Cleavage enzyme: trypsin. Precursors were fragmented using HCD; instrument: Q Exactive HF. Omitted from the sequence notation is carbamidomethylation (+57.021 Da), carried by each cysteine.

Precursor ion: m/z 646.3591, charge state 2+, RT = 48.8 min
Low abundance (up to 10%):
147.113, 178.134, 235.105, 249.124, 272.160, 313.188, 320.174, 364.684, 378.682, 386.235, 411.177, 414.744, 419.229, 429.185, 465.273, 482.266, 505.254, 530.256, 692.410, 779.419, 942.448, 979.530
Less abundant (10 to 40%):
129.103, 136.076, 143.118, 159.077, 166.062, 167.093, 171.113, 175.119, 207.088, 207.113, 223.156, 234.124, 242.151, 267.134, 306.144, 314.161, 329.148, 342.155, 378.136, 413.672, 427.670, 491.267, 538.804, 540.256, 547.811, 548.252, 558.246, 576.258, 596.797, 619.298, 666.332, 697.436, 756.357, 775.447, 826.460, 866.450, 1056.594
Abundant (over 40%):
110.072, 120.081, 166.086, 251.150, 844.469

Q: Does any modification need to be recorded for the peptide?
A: No modifications to list.

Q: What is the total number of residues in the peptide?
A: 12 amino acid residues.

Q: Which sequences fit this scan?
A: GLAALSLPEHQR (99%)

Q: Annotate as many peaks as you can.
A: immonium H = 110.072, a2 = 143.118, b2 = 171.113, y1 = 175.119, b3 = 242.151, b4 = 313.188, y5 = 666.332, y6 = 779.419, y7 = 866.450, y8 = 979.530